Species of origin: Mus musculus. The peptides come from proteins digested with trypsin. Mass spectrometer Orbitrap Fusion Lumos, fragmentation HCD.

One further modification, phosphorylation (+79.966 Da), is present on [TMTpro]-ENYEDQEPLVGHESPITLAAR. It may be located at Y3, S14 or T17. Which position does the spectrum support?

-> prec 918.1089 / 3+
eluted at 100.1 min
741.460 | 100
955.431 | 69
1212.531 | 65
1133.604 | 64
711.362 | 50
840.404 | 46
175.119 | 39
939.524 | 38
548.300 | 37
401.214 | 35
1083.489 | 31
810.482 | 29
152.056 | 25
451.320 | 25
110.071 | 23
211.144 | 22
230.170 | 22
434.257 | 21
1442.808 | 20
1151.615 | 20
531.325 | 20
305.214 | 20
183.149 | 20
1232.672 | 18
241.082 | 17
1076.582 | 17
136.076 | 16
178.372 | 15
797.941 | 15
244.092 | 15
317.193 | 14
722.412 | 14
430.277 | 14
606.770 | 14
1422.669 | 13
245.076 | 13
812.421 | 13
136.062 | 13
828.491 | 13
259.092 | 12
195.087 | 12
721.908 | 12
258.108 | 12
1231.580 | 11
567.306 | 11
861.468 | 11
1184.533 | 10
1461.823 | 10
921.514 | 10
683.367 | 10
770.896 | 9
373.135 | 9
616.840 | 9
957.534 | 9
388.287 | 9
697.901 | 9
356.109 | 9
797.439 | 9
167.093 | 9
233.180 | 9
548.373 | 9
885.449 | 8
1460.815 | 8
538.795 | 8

y5 at 531.325 and y7 at 741.460: consistent with S14, not with T17. b3 at 711.362, b5 at 955.431 and b7 at 1212.531 will fit S14 but will not fit Y3. The modification is on S14: [TMTpro]-ENYEDQEPLVGHES[Phospho]PITLAAR.

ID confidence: 0.99
Peak labels:
ion	m/z
y1	175.119
y3	317.193
y4	430.277
y5	531.325
y7	741.460
y11	1231.580
y14^2	770.896
b1	434.257
b2	548.300
b3	711.362
b4	840.404
b5	955.431
b6	1083.489
b7	1212.531
b9	1422.669
y8-H3PO4	810.482
y9-H3PO4	939.524
y10-H3PO4	1076.582
y10-H3PO4^2	538.795
y11-H3PO4	1133.604
y11-H3PO4^2	567.306
y12-H3PO4	1232.672
y12-H3PO4^2	616.840
y14-H3PO4	1442.808
y14-H3PO4^2	721.908
a3	683.367
a7	1184.533
precursor-H3PO4^3	885.449
GH-CO internal	167.093
PL-CO internal	183.149
GH internal	195.087
PL internal	211.144
DQ internal	244.092
ED internal	245.076
QE internal	258.108
EDQ internal	373.135
imm H	110.071
imm Y	136.076
whole tag	305.214
y14-H3PO4^2 M+1	722.412